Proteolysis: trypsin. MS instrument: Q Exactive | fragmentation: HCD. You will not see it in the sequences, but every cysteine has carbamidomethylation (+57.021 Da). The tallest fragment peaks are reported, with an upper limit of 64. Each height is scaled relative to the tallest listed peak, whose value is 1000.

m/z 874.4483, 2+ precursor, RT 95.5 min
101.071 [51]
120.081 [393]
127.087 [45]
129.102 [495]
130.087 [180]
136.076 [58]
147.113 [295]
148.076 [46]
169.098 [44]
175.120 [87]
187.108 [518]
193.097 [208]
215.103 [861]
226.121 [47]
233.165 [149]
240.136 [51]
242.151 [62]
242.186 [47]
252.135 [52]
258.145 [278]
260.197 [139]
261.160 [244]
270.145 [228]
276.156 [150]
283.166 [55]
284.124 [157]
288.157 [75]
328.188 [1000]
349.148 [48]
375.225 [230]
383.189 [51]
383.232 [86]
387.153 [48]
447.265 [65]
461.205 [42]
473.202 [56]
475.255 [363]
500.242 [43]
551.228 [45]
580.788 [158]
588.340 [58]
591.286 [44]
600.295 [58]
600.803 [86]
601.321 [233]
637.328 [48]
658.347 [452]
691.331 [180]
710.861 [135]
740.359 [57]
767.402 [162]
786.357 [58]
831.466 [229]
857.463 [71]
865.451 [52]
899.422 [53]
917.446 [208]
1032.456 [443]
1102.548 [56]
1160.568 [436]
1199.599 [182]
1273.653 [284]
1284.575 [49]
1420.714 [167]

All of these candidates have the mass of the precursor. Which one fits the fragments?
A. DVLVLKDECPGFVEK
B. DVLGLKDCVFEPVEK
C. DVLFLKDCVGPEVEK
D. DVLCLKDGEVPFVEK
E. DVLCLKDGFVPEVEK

DVLFLKDCVGPEVEK, choice C. Number of matched b and y ions: 8 for A, 9 for B, 19 for C, 8 for D and 9 for E.

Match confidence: 0.99
Assignments:
- 120.081: imm. F
- 129.102: y1-H2O
- 130.087: y1-NH3
- 147.113: y1
- 187.108: a2
- 215.103: b2
- 233.165: int. LF-CO
- 242.186: int. LK
- 258.145: y2-H2O
- 261.160: int. LF
- 276.156: y2
- 284.124: int. GPE
- 328.188: b3
- 375.225: y3
- 447.265: a4
- 475.255: b4
- 580.788: y10++
- 588.340: b5
- 601.321: y5
- 637.328: y11++
- 658.347: y6
- 710.861: y12++
- 767.402: y13++
- 831.466: b7
- 865.451: parent-H2O++
- 899.422: y8-H2O
- 917.446: y8
- 1032.456: y9
- 1160.568: y10
- 1273.653: y11
- 1420.714: y12